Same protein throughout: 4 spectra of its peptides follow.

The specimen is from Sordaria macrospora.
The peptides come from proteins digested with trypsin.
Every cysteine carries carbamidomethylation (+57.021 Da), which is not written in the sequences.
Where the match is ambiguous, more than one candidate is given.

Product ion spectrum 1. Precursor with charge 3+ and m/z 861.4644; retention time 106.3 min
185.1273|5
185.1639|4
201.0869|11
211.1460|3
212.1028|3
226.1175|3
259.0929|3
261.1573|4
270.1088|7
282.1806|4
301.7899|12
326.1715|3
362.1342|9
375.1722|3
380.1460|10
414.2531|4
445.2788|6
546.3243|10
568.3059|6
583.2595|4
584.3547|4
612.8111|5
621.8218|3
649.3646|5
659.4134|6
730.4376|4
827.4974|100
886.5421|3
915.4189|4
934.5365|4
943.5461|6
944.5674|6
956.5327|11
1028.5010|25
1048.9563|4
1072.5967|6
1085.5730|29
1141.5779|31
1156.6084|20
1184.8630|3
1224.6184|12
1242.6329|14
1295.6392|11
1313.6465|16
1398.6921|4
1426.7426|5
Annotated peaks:
445.2788 y4
546.3243 y5
659.4134 y6
730.4376 y7
827.4974 y8
414.2531 y8(2+)
956.5327 y9
1085.5730 y10
1156.6084 y11
380.1460 b3
915.4189 b8
1028.5010 b9
1141.5779 b10
1242.6329 b11
621.8218 b11(2+)
1426.7426 b13
362.1342 b3-H2O
1224.6184 b11-H2O
612.8111 b11-H2O(2+)
1295.6392 b12-H2O
185.1273 int. IA
201.0869 int. AE
259.0929 int. EE
282.1806 int. PAI
568.3059 int. PAITNA
Best hit: DTYIAVDHLITALAEEPAITNALK
Confidence: secure

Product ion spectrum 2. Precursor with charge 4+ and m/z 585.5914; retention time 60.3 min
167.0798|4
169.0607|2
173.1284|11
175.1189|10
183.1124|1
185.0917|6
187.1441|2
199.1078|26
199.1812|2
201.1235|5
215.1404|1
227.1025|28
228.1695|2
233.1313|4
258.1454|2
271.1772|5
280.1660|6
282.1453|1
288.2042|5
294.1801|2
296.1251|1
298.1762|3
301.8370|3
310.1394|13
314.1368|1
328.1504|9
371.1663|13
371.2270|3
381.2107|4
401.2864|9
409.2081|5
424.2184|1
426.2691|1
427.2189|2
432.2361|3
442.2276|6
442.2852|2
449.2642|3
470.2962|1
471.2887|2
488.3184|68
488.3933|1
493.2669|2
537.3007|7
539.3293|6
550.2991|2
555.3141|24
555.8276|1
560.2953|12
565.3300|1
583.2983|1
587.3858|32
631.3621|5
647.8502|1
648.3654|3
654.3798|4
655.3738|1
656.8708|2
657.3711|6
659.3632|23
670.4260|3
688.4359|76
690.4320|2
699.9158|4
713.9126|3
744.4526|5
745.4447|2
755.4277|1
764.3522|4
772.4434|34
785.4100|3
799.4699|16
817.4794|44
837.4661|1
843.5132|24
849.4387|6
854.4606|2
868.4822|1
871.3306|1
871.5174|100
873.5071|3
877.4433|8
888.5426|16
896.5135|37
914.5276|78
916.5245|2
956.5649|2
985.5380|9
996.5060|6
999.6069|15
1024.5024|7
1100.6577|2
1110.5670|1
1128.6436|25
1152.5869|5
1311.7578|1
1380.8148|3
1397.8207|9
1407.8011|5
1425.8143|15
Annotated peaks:
175.1189 y1
288.2042 y2
401.2864 y3
488.3184 y4
587.3858 y5
688.4359 y6
817.4794 y7
914.5276 y8
432.2361 b3
560.2953 b4
659.3632 b5
772.4434 b6
871.5174 b7
999.6069 b8
1128.6436 b9
656.8708 b11(2+)
1425.8143 b12
271.1772 y2-NH3
471.2887 y4-NH3
670.4260 y6-H2O
799.4699 y7-H2O
896.5135 y8-H2O
755.4277 b6-NH3
555.8276 b9-H2O(2+)
648.3654 b11-NH3(2+)
1407.8011 b12-H2O
868.4822 b15-NH3(2+)
631.3621 a5
744.4526 a6
843.5132 a7
1100.6577 a9
1397.8207 a12
167.0798 int. PS-H2O
173.1284 int. SI-CO
183.1124 int. SI-H2O
185.0917 int. PS
199.1078 int. EP-CO
201.1235 int. SI
227.1025 int. EP
228.1695 int. VK
258.1454 int. KE
280.1660 int. PSI-H2O
296.1251 int. EPS-H2O
298.1762 int. PSI
310.1394 int. PET-H2O
314.1368 int. EPS
328.1504 int. PET
427.2189 int. EPSI
442.2276 int. KEPS
470.2962 int. LVKE
Best hit: RFQQVLVKEPSIPETVSILR
Confidence: secure

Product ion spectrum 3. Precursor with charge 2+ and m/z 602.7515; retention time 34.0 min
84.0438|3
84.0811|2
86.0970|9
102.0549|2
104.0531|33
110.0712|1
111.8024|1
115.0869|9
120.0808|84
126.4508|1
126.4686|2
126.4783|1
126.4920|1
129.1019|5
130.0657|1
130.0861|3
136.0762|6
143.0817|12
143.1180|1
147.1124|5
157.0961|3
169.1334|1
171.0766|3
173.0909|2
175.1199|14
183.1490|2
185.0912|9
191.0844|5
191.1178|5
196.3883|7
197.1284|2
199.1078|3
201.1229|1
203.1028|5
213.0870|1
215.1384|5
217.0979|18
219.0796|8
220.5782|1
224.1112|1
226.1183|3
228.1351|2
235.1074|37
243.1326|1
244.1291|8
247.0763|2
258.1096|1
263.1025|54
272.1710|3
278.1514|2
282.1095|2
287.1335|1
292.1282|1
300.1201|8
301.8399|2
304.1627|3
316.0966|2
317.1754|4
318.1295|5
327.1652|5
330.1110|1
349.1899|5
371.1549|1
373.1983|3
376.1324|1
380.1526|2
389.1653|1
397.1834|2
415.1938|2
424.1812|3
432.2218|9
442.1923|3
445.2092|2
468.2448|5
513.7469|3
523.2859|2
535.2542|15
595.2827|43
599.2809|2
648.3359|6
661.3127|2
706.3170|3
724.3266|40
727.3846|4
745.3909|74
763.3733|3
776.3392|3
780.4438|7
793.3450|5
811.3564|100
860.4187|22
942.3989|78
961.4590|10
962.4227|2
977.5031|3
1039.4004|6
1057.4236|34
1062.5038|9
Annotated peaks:
175.1199 y1
304.1627 y2
432.2218 y3
595.2827 y4
724.3266 y5
811.3564 y6
942.3989 y7
1057.4236 y8
263.1025 b2
287.1335 y2-NH3
415.1938 y3-NH3
706.3170 y5-H2O
793.3450 y6-H2O
397.1834 y6-H2O(2+)
376.1324 b3-H2O
235.1074 a2
191.0844 int. MS-CO
219.0796 int. MS
247.0763 int. DM
258.1096 int. QE
292.1282 int. YQ
84.0438 imm E-H2O
102.0549 imm E
104.0531 imm M
120.0808 imm F
136.0762 imm Y
Best hit: FDMSEYQER
Confidence: secure

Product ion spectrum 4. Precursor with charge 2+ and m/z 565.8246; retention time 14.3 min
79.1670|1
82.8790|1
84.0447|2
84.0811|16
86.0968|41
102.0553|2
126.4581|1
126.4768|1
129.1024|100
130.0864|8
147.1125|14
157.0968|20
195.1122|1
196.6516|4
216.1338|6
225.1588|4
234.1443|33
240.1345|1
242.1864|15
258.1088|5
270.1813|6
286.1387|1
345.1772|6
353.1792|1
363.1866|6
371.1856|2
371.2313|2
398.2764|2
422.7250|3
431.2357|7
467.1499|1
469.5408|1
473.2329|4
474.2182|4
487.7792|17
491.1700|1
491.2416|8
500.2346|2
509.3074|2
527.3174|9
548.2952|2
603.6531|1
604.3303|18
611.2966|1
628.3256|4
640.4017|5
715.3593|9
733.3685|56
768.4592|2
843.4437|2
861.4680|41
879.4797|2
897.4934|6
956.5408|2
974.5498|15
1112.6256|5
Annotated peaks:
147.1125 y1
234.1443 y2
363.1866 y3
491.2416 y4
604.3303 y5
733.3685 y6
861.4680 y7
431.2357 y7(2+)
974.5498 y8
487.7792 y8(2+)
157.0968 b2
270.1813 b3
398.2764 b4
527.3174 b5
640.4017 b6
768.4592 b7
897.4934 b8
130.0864 y1-NH3
216.1338 y2-H2O
345.1772 y3-H2O
473.2329 y4-H2O
474.2182 y4-NH3
715.3593 y6-H2O
422.7250 y7-NH3(2+)
956.5408 y8-H2O
509.3074 b5-H2O
129.1024 a2
242.1864 a3
258.1088 int. QE
371.2313 int. LKE
500.2346 int. EIQE
84.0447 imm E-H2O
84.0811 imm K-NH3
86.0968 imm L/I
102.0553 imm E
Best hit: GVLKEIQESK
Confidence: secure

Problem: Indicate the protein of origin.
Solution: Clp R domain-containing protein (SMACR_08097, A0A8S8ZQW4).

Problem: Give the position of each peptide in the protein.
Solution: DTYIAVDHLITALAEEPAITNALK (119-142), GVLKEIQESK (279-288), RFQQVLVKEPSIPETVSILR (351-370), FDMSEYQER (662-670).

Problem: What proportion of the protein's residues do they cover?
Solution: The peptides cover 63 of the 926 residues, i.e. 7%.